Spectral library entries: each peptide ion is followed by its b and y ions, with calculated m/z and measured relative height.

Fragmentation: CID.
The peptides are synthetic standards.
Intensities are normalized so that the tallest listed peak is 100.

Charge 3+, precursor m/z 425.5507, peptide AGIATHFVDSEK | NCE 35
<pre>
129.066; 6 [b2]
138.581; 1 [y2²⁺]
147.113; 1 [y1]
182.097; 1 [y3²⁺]
239.611; 1 [y4²⁺]
242.150; 20 [b3]
276.150; 2 [b6²⁺]
276.155; 2 [y2]
289.145; 1 [y5²⁺]
313.187; 9 [b4]
363.187; 9 [y3]
399.219; 2 [b8²⁺]
456.732; 2 [b9²⁺]
478.214; 10 [y4]
564.770; 7 [b11²⁺]
573.793; 100 [y10²⁺]
577.283; 4 [y5]
602.304; 96 [y11²⁺]
698.362; 1 [b7]
724.351; 5 [y6]
797.430; 1 [b8]
861.410; 1 [y7]
912.457; 1 [b9]
962.458; 1 [y8]
999.489; 1 [b10]
1033.495; 1 [y9]
</pre>

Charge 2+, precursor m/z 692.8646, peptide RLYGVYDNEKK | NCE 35
<pre>
270.192; 2 [b2]
275.208; 14 [y2]
295.176; 1 [b5²⁺]
317.164; 1 [y5²⁺]
404.250; 2 [y3]
433.256; 5 [b3]
434.222; 3 [b7²⁺]
448.230; 1 [y7²⁺]
476.740; 1 [y8²⁺]
490.277; 5 [b4]
491.243; 2 [b8²⁺]
518.293; 38 [y4]
555.764; 5 [b9²⁺]
558.272; 2 [y9²⁺]
589.346; 35 [b5]
619.812; 6 [b10²⁺]
633.320; 12 [y5]
752.409; 20 [b6]
796.384; 8 [y6]
867.436; 84 [b7]
895.452; 1 [y7]
952.473; 3 [y8]
981.479; 19 [b8]
1110.521; 100 [b9]
1115.537; 3 [y9]
1228.621; 4 [y10]
1238.616; 46 [b10]
</pre>

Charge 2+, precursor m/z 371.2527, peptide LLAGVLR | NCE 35
<pre>
175.119; 1 [y1]
222.650; 1 [y4²⁺]
227.175; 59 [b2]
258.169; 1 [y5²⁺]
288.203; 5 [y2]
298.213; 11 [b3]
314.711; 2 [y6²⁺]
355.234; 1 [b4]
387.271; 3 [y3]
444.293; 21 [y4]
454.302; 3 [b5]
515.330; 100 [y5]
567.386; 1 [b6]
628.414; 6 [y6]
</pre>

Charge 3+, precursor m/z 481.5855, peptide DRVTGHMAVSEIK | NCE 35
<pre>
136.571; 1 [b2²⁺]
147.113; 4 [y1]
186.106; 1 [b3²⁺]
195.123; 1 [y3²⁺]
260.197; 46 [y2]
265.140; 1 [b5²⁺]
272.135; 1 [b2]
288.174; 1 [y5²⁺]
333.670; 49 [b6²⁺]
371.204; 1 [b3]
389.212; 5 [y7²⁺]
389.239; 5 [y3]
399.190; 35 [b7²⁺]
434.708; 56 [b8²⁺]
457.742; 2 [y8²⁺]
472.251; 15 [b4]
476.271; 7 [y4]
484.243; 10 [b9²⁺]
486.253; 1 [y9²⁺]
527.759; 9 [b10²⁺]
529.273; 11 [b5]
536.776; 2 [y10²⁺]
575.340; 18 [y5]
586.311; 3 [y11²⁺]
592.280; 100 [b11²⁺]
646.377; 42 [y6]
648.822; 7 [b12²⁺]
664.361; 1 [y12²⁺]
666.332; 25 [b6]
777.417; 22 [y7]
797.372; 2 [b7]
868.409; 1 [b8]
914.476; 1 [y8]
967.478; 2 [b9]
971.498; 1 [y9]
1054.510; 1 [b10]
1072.546; 1 [y10]
1183.552; 1 [b11]
</pre>

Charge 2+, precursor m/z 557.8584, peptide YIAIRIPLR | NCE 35
<pre>
175.119; 27 [y1]
277.155; 26 [b2]
288.203; 1 [y2]
309.192; 1 [b5²⁺]
327.724; 3 [y5²⁺]
348.192; 16 [b3]
365.734; 1 [b6²⁺]
384.266; 6 [y6²⁺]
385.256; 29 [y3]
414.261; 1 [b7²⁺]
419.785; 9 [y7²⁺]
461.276; 2 [b4]
470.803; 1 [b8²⁺]
476.327; 7 [y8²⁺]
498.340; 33 [y4]
617.377; 26 [b5]
654.441; 4 [y5]
730.461; 21 [b6]
767.525; 3 [y6]
827.514; 1 [b7]
838.562; 10 [y7]
940.598; 100 [b8]
951.646; 1 [y8]
</pre>

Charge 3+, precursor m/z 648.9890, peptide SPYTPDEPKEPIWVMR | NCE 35
<pre>
185.092; 1 [b2]
203.118; 1 [y3²⁺]
296.157; 1 [y4²⁺]
306.159; 2 [y2]
348.155; 6 [b3]
401.226; 7 [y6²⁺]
405.228; 5 [y3]
449.203; 12 [b4]
465.747; 1 [y7²⁺]
508.240; 2 [b9²⁺]
546.256; 4 [b5]
572.761; 4 [b10²⁺]
578.321; 31 [y9²⁺]
591.307; 10 [y4]
621.288; 37 [b11²⁺]
642.842; 5 [y10²⁺]
661.283; 3 [b6]
700.356; 3 [y11²⁺]
704.391; 3 [y5]
748.882; 100 [y12²⁺]
790.325; 10 [b7]
799.406; 50 [y13²⁺]
801.444; 22 [y6]
820.404; 1 [b14²⁺]
880.937; 78 [y14²⁺]
885.924; 1 [b15²⁺]
887.378; 3 [b8]
929.464; 3 [y15²⁺]
930.487; 14 [y7]
1015.473; 2 [b9]
1058.582; 1 [y8]
1144.516; 1 [b10]
1155.634; 2 [y9]
1284.677; 1 [y10]
1354.652; 1 [b12]
</pre>